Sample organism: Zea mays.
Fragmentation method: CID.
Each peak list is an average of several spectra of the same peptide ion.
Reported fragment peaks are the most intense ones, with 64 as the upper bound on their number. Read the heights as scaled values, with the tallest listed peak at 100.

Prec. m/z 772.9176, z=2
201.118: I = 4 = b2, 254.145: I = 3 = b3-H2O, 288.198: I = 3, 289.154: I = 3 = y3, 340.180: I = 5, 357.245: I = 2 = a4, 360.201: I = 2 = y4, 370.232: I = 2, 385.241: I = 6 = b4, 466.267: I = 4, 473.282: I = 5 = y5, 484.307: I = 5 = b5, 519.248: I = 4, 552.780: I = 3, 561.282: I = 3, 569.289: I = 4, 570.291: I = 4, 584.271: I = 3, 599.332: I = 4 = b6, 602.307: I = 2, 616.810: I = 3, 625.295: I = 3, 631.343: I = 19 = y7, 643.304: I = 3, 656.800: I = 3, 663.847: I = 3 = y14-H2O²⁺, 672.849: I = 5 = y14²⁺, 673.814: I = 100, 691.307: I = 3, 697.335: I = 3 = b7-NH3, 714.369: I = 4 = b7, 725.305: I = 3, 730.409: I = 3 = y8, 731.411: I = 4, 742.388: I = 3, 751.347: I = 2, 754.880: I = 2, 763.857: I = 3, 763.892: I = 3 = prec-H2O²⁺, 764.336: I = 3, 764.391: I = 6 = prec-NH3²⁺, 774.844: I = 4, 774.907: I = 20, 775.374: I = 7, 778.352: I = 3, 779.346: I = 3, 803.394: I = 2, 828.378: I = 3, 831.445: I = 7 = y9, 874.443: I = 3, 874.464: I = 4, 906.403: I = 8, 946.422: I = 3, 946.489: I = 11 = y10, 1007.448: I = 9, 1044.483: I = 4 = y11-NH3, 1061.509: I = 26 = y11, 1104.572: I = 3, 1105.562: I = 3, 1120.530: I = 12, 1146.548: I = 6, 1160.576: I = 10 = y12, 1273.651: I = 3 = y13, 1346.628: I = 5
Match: VTALVN(+0.98)DTVGTLAGGR, near certain
Modified residues: deamidation on N6; Molecular formula: C65H113N19O24; Intensity explained: 35%; Stretches of unproven order: V1-T2, G10-T11, G14-R16